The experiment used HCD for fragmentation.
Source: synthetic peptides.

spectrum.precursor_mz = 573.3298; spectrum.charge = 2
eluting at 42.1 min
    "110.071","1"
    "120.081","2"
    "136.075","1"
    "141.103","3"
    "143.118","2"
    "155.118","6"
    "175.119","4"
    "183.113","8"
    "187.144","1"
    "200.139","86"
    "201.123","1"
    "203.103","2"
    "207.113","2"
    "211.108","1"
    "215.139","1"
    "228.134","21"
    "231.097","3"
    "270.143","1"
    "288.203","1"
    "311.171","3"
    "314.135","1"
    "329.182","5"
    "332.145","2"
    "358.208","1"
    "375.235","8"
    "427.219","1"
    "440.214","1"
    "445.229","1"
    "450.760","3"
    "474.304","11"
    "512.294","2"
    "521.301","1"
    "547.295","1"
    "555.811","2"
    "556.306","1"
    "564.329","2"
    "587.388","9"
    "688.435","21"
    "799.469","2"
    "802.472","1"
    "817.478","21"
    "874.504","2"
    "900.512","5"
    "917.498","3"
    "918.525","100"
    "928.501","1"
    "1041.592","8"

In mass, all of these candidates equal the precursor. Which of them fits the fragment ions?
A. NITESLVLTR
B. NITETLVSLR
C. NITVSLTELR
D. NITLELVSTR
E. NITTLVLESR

B, which is NITETLVSLR.

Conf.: 99%
Peaks accounted for: y1 at 175.119 | y2 at 288.203 | y3 at 375.235 | y4 at 474.304 | y5 at 587.388 | y6 at 688.435 | y7 at 817.478 | y8 at 918.525 | b2 at 228.134 | b3 at 329.182 | y3-NH3 at 358.208 | y7-H2O at 799.469 | y8-H2O at 900.512 | y8-H2O^2+ at 450.760 | b2-NH3 at 211.108 | b3-H2O at 311.171 | b4-H2O at 440.214 | a2 at 200.139 | precursor-H2O^2+ at 564.329 | SL-H2O internal at 183.113 | IT-CO internal at 187.144 | SL internal at 201.123 | TE-CO internal at 203.103 | IT internal at 215.139 | TE internal at 231.097 | TET-H2O internal at 314.135 | TET internal at 332.145 | ITET internal at 445.229